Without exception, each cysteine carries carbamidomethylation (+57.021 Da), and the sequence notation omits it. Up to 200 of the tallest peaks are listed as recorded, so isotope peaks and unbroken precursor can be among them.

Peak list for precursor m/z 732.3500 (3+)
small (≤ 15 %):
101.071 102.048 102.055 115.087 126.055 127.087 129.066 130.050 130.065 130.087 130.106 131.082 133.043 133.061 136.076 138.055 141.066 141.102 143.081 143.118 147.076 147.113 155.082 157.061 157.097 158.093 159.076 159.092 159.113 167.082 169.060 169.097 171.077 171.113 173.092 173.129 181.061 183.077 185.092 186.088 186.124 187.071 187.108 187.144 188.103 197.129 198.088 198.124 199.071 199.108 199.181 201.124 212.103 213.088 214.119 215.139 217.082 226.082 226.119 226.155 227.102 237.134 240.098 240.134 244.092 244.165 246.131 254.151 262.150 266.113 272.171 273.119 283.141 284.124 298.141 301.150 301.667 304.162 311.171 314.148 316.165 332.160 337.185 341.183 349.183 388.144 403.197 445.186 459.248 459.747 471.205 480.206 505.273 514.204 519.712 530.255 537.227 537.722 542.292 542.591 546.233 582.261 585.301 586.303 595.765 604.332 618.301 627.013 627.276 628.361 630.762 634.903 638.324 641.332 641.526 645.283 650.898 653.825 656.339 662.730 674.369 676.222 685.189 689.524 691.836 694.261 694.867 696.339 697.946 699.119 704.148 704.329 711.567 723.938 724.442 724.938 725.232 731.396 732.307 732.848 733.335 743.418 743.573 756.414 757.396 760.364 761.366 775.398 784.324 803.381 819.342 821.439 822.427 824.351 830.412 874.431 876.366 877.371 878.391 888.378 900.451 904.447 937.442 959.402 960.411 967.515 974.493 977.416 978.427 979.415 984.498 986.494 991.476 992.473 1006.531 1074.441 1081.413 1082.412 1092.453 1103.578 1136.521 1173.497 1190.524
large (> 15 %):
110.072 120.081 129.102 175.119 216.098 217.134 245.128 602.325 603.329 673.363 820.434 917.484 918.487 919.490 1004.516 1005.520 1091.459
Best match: NTGDKESSSANVSPFAPGVSSR isolated at M+1 (probable)
Elemental formula: C90H144N28O36; Calculated monoisotopic mass: 2193.0298 Da; Share of listed intensity explained: 66%; Species: Homo sapiens
Assigned peaks:
| m/z | ion |
|---|---|
| 175.119 | y1 |
| 262.150 | y2 |
| 349.183 | y3 |
| 505.273 | y5 |
| 602.325 | y6 |
| 301.667 | y6 2+ |
| 673.363 | y7 |
| 337.185 | y7 2+ |
| 820.434 | y8 |
| 917.484 | y9 |
| 459.248 | y9 2+ |
| 1004.516 | y10 |
| 1103.578 | y11 |
| 216.098 | b2 |
| 273.119 | b3 |
| 388.144 | b4 |
| 645.283 | b6 |
| 819.342 | b8 |
| 977.416 | b10 |
| 1091.459 | b11 |
| 546.233 | b11 2+ |
| 1190.524 | b12 |
| 595.765 | b12 2+ |
| 158.093 | y1-NH3 |
| 332.160 | y3-NH3 |
| 585.301 | y6-NH3 |
| 656.339 | y7-NH3 |
| 900.451 | y9-NH3 |
| 198.088 | b2-H2O |
| 199.071 | b2-NH3 |
| 627.276 | b6-H2O |
| 888.378 | b9-H2O |
| 959.402 | b10-H2O |
| 480.206 | b10-H2O 2+ |
| 1074.441 | b11-NH3 |
| 537.227 | b11-H2O 2+ |
| 537.722 | b11-NH3 2+ |
| 1173.497 | b12-NH3 |
| 188.103 | a2 |
| 127.087 | int PG-CO |
| 129.102 | int GV-CO |
| 131.082 | int TG-CO |
| 141.066 | int TG-H2O |
| 141.102 | int AP-CO |
| 155.082 | int PG |
| 157.097 | int GV |
| 159.076 | int TG |
| 159.113 | int VS-CO |
| 167.082 | int SP-H2O |
| 169.097 | int AP |
| 185.092 | int SP |
| 186.088 | int AN |
| 186.124 | int NV-CO |
| 187.108 | int VS |
| 214.119 | int NV |
| 217.082 | int ES |
| 217.134 | int PF-CO |
| 226.119 | int APG |
| 245.128 | int PF |
| 254.151 | int PGV |
| 301.150 | int GDK |
| 316.165 | int PFA |
| 341.183 | int PGVS |
| 403.197 | int SPFA |
| 102.055 | imm E |
| 120.081 | imm F |
| 246.131 | int PF isotope |
| 459.747 | y9 2+ isotope |
| 586.303 | y6-NH3 isotope |
| 603.329 | y6 isotope |
| 604.332 | y6 2nd isotope |
| 674.369 | y7 isotope |
| 821.439 | y8 isotope |
| 918.487 | y9 isotope |
| 919.490 | y9 2nd isotope |
| 960.411 | b10-H2O isotope |
| 978.427 | b10 isotope |
| 1005.520 | y10 isotope |
| 1006.531 | y10 2nd isotope |

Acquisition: Sample from Homo sapiens. Sample details: material: peripheral blood mononuclear cells; treatment: untreated control; extract: cytoplasmic proteins; method: LC-MS/MS, Q Exactive. Digest: trypsin. These are HCD spectra.